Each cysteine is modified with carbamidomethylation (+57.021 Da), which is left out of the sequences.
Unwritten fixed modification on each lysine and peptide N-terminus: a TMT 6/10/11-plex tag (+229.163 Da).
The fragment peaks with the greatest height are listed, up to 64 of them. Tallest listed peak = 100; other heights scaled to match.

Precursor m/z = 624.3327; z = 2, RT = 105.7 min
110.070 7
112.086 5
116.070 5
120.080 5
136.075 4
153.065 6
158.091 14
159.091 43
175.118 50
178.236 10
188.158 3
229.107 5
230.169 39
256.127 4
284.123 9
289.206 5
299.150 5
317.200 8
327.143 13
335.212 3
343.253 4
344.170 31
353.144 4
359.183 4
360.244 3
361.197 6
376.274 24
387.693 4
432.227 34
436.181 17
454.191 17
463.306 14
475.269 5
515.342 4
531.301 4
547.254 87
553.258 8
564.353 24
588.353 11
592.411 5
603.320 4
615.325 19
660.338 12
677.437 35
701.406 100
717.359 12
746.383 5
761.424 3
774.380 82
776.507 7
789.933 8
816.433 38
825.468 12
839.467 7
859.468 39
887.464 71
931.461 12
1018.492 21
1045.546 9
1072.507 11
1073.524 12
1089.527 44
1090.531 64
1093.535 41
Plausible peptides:
  SDDLGGLWR (prob. 0.99)
Modifications: only the fixed ones; Error: -0.0 ppm; Share of listed intensity explained: 59%; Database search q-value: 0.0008; Neutral mass: 1246.651 Da
Fragment ions: imm(R-NH3) = 112.086 | y(1)-NH3 = 158.091 | imm(W) = 159.091 | y(1) = 175.118 | whole tag = 230.169 | a(1) = 289.206 | b(1) = 317.200 | y(2)-NH3 = 344.170 | y(2) = 361.197 | b(2) = 432.227 | y(4) = 531.301 | b(3) = 547.254 | p-H2O^2 = 615.325 | b(4) = 660.338 | y(6) = 701.406 | b(5) = 717.359 | a(6) = 746.383 | b(6) = 774.380 | y(7) = 816.433 | a(7) = 859.468 | b(7) = 887.464 | y(8) = 931.461

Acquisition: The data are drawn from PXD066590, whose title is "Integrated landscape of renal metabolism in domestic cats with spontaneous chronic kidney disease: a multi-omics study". Sample: Felis catus. Sample details: material: kidney cortex. Digestion protease: trypsin. Spectra were acquired on Orbitrap Fusion Lumos.